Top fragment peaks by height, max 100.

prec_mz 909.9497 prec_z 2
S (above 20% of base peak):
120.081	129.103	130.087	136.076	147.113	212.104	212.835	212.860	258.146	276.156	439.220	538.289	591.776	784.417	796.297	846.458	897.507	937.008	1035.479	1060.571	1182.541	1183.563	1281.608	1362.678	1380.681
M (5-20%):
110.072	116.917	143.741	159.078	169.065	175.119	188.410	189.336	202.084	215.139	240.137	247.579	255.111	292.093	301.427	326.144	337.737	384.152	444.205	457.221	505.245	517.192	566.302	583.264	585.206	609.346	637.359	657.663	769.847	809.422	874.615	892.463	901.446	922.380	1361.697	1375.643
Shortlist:
* GGSAEDNKYIFVVYEK [0.99]
PTMs: none | Formula: C83H123N19O27 | Precursor error: +0.7 ppm | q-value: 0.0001 | Taxon: Danio rerio | Order taken from the database: G1-S3, A4-D6, N7-K8
Identified fragments: {"120.08": "F immonium", "129.10": "y1-18", "130.09": "y1-17", "136.08": "Y immonium", "147.11": "y1", "159.08": "internal-SA", "202.08": "b3", "255.11": "b4-18", "258.15": "y2-18", "276.16": "y2", "384.15": "b5-18", "439.22": "y3", "517.19": "b6", "538.29": "y4", "583.26": "b11-17^2", "591.78": "b11^2", "637.36": "y5", "784.42": "y6", "809.42": "y13^2", "897.51": "y7", "901.45": "parent-17^2", "922.38": "b9", "1035.48": "b10", "1060.57": "y8", "1182.54": "b11", "1281.61": "b12", "1362.68": "b13-18", "1380.68": "b13"}

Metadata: Sample source (organism): Danio rerio. Sample details: material: gastrointestinal tract. Cleavage enzyme: trypsin. Mass spectrometer Q Exactive HF, fragmentation HCD.